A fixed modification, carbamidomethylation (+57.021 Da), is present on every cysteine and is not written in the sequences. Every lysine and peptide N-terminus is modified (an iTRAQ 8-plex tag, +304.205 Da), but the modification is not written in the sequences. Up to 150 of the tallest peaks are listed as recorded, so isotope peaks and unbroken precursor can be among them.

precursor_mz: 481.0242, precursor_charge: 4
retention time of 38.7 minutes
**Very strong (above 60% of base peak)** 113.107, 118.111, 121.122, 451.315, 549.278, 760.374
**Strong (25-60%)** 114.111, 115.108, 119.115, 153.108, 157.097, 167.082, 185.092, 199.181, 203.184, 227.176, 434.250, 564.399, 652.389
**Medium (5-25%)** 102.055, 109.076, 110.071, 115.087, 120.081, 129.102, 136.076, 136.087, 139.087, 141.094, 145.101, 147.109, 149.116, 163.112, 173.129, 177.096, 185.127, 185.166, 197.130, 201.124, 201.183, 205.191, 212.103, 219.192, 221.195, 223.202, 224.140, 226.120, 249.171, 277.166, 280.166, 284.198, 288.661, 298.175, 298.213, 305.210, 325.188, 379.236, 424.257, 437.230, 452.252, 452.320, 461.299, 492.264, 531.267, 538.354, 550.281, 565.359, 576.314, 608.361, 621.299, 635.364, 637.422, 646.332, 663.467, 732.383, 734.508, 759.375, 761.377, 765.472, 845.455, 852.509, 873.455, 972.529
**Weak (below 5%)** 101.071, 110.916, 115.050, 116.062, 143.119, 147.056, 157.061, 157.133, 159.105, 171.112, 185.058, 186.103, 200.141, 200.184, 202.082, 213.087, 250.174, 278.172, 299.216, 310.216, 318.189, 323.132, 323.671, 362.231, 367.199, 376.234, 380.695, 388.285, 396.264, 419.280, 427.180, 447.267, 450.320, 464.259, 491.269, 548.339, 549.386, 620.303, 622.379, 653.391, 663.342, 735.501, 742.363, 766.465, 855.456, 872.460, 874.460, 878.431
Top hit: EDPNLVPSISNK, probability 99%
Mods: only the fixed ones | Elemental formula: C70[13C]14H141N21[15N]2O27 | Monoisotopic mass: 1920.0778 Da | Precursor mass error: -5.2 ppm | Bond coverage: 11 of 11 | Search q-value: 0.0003 | Residues whose order the peaks leave open: none
Ions assigned:
549.278: b2
451.315: y1
760.374: b4
121.122: tag reporter
118.111: tag reporter
113.107: tag reporter
114.111: tag reporter
115.108: tag reporter
119.115: tag reporter
434.250: b1
652.389: y3
873.455: b5
305.210: intact tag
102.055: E immonium
565.359: y2
646.332: b3
550.281: b2 M+1
761.377: b4 M+1
325.188: PNL internal
972.529: b6
452.320: y1 M+1
765.472: y4
852.509: y5
531.267: b2-H2O
732.383: a4
635.364: y3-NH3
298.175: PSI internal
874.460: b5 M+1
855.456: b5-H2O
318.189: y3-NH3++
742.363: b4-H2O
653.391: y3 M+1

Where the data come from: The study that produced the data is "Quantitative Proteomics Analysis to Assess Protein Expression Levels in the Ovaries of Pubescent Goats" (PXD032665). The sample material stems from Capra hircus. Sample details: strain: Anhui white goat; material: ovary; itraq mix: prepubertal and pubertal ovaries. Digested with trypsin. The spectra were recorded on Q Exactive HF.